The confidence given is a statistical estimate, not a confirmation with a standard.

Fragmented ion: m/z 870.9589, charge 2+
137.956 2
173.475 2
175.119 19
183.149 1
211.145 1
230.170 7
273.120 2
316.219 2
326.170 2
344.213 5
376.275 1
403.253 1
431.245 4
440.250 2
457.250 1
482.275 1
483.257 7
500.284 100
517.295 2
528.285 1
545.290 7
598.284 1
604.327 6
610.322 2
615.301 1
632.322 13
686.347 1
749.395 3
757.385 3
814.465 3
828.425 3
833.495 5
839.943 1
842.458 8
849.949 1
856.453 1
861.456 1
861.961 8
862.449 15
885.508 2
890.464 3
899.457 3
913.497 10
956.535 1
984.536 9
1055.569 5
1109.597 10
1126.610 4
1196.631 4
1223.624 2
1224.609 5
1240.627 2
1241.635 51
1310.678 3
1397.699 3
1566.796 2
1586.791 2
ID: [TMT6plex]-NSNSPLAAAADPLDR
Match confidence: confident
Runners-up: none found
PTMs: a TMT 6/10/11-plex tag on the N-terminus
Calculated monoisotopic mass: 1739.9005 Da
Explained intensity: 91%
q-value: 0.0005
Source protein: Uncharacterized protein (CHLRE_14g630847v5, A8IUU3)
Observed mass: 1739.903 Da
Stretches of unproven order: P5-L6, P12-D14
Peak labels:
137.956 2 n/a
173.475 2 n/a
175.119 19 y1
183.149 1 int(PL-CO)
211.145 1 int(PL)
230.170 7 tag ion
273.120 2 y2-NH3
316.219 2 a1
326.170 2 int(DPL)
344.213 5 b1
376.275 1 n/a
403.253 1 a2
431.245 4 b2
440.250 2 n/a
457.250 1 n/a
482.275 1 y4-H2O
483.257 7 y4-NH3
500.284 100 y4
517.295 2 a3
528.285 1 n/a
545.290 7 b3
598.284 1 y5-NH3
604.327 6 a4
610.322 2 n/a
615.301 1 n/a
632.322 13 b4
686.347 1 y6
749.395 3 n/a
757.385 3 y7
814.465 3 a6
828.425 3 y8
833.495 5 n/a
839.943 1 n/a
842.458 8 b6
849.949 1 n/a
856.453 1 n/a
861.456 1 n/a
861.961 8 p-H2O²⁺
862.449 15 p-NH3²⁺
885.508 2 n/a
890.464 3 n/a
899.457 3 y9
913.497 10 b7
956.535 1 a8
984.536 9 b8
1055.569 5 b9
1109.597 10 y11
1126.610 4 b10
1196.631 4 y12
1223.624 2 b11-H2O
1224.609 5 b11-NH3
1240.627 2 n/a
1241.635 51 b11
1310.678 3 y13
1397.699 3 y14
1566.796 2 b14
1586.791 2 n/a

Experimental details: This one is from Chlamydomonas reinhardtii. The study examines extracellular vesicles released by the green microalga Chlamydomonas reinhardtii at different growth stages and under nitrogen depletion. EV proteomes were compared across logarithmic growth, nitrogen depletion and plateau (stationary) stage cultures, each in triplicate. Recorded for this sample: material: extracellular vesicles from culture medium. Digested with trypsin. Instrument: Orbitrap Fusion (fragmentation by HCD).